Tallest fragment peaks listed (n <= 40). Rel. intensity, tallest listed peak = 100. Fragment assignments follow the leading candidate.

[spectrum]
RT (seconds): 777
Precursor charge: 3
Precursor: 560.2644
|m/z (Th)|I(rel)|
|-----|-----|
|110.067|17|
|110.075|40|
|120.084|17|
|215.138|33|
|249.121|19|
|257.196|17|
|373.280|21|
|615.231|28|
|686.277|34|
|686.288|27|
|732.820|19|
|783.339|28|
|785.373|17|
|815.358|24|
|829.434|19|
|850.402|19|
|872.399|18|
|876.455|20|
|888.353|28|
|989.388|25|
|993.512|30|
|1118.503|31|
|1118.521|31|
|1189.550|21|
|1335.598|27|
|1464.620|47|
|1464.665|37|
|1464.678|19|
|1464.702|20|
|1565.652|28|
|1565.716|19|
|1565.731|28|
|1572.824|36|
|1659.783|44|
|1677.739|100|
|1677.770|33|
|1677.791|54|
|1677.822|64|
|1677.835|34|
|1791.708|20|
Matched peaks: 1464.620: y14 | 686.277: y7 | 215.138: b2 | 993.512: b9 | 615.231: y6 | 783.339: y15++ | 888.353: y9 | 1335.598: y13 | 989.388: y10 | 1565.716: y15 | 732.820: y14++
Peptide candidates:
* LTEFAKTCVADESHAG: 90%
Molecular formula: C71H111N19O26S | Share of listed intensity explained: 27% | Bond coverage: 7 of 15 | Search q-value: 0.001 | From protein: Albumin (ALB, P02769) | Location: 70-85 | Taxon: Bos taurus | Precursor neutral mass: 1677.771 Da | Order not shown by the fragments: F4-K6, C8-V9, D11-G16

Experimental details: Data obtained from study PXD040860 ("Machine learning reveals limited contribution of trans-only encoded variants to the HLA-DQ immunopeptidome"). Derived from Homo sapiens. Sample details: run type: fraction series; strain: IHW09052; material: HLA-homozygous B lymphoblastoid cells; medium: RPMI with 15% fetal bovine serum and sodium pyruvate; extract: HLA-DQ-bound peptides (SPVL3 antibody affinity eluate); fraction: RP-HPLC fraction 19. These are peptides measured without any protease digest. Instrument used: TripleTOF 5600.